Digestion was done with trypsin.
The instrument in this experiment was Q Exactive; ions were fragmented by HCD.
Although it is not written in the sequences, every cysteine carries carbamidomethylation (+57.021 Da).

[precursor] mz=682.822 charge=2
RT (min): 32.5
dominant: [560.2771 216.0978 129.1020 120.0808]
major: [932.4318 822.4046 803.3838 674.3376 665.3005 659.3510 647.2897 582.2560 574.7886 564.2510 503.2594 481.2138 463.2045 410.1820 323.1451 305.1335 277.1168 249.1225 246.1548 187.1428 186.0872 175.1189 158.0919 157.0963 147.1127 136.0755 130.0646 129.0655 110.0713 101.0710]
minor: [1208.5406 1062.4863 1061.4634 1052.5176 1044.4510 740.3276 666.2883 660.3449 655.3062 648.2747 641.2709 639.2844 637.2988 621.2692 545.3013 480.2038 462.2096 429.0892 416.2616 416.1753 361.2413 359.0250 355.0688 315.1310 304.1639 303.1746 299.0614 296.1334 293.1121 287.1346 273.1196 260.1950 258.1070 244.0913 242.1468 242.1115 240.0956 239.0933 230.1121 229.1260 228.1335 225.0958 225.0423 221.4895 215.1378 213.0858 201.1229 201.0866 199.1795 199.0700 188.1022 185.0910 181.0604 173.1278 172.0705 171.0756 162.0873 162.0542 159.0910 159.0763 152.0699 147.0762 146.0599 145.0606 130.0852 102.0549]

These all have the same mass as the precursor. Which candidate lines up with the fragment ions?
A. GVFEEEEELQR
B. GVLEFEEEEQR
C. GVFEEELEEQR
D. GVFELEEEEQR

Answer: A
b and y ions matched to peaks: 11 for A, 5 for B, 9 for C and 8 for D.

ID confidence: high, 99%
Peaks accounted for: 101.0710: imm(Q) | 102.0549: imm(E) | 120.0808: imm(F) | 129.1020: a2 | 157.0963: b2 | 158.0919: y1-NH3 | 175.1189: y1 | 303.1746: y2 | 304.1639: b3 | 416.2616: y3 | 545.3013: y4 | 674.3376: y5 | 803.3838: y6 | 932.4318: y7 | 1044.4510: b9-H2O | 1061.4634: y8 | 1208.5406: y9